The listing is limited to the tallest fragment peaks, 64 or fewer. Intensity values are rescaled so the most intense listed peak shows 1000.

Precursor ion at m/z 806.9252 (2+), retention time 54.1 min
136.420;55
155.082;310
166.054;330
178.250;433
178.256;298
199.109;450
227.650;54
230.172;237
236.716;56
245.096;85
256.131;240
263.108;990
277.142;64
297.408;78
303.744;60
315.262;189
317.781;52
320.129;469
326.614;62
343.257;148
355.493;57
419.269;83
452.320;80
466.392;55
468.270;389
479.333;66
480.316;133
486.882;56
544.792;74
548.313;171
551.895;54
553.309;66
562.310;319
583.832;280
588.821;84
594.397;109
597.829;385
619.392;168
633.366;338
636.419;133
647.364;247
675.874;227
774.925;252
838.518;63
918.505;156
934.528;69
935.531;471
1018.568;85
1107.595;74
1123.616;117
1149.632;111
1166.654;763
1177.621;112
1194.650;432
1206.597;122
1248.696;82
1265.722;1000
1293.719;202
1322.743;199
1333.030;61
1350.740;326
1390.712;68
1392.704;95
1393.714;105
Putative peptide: [TMT6plex]-IHRPSDTSAVGPM[Oxidation] (very strong, 98%)
Modifications: a TMT 6/10/11-plex tag on the N-terminus and oxidation on M13
Chemical formula: C65[13C]4H114N19[15N]O22S
Calculated monoisotopic mass: 1611.8242 Da
Error: +7.2 ppm
Share of listed intensity explained: 75%
Source protein: Urocanate reductase (Dhaf_4309, B8FUP4)
Taxon: Desulfitobacterium hafniense
Measured neutral mass: 1611.836 Da
Specificity: one end was not made by the enzyme
Annotated peaks: 166.054 (y1 +M[Oxidation]) | 263.108 (y2 +P) | 320.129 (y3 +G) | 343.257 (b1 +[TMT6plex]-I) | 480.316 (b2 +H) | 636.419 (b3 +R) | 935.531 (b6 +PSD) | 468.270 (b6++) | 1123.616 (b8 +TS) | 562.310 (b8++) | 1194.650 (b9 +A) | 597.829 (b9++) | 1293.719 (b10 +V) | 647.364 (b10++) | 1350.740 (b11 +G) | 675.874 (b11++) | 199.109 (y2-CH4SO) | 245.096 (y2-H2O) | 256.131 (y3-CH4SO) | 1206.597 (y12-CH4SO) | 619.392 (b3-NH3) | 918.505 (b6-NH3) | 1018.568 (b7-H2O) | 553.309 (b8-H2O++) | 1177.621 (b9-NH3) | 588.821 (b9-H2O++) | 315.262 (a1) | 452.320 (a2) | 1166.654 (a9) | 1265.722 (a10) | 1322.743 (a11) | 774.925 (precursor-CH4SO++) | 155.082 (GP internal) | 230.172 (intact tag)

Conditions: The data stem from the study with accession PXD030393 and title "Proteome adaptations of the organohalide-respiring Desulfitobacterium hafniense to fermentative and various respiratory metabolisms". The specimen is from Desulfitobacterium hafniense DCB-2. Sample details: strain: DCB-2; material: cells; extract: OFF-Gel peptide fraction; fraction: 09. For digestion, trypsin was used. The measurements used Orbitrap Fusion Lumos as the mass spectrometer and HCD for fragmentation.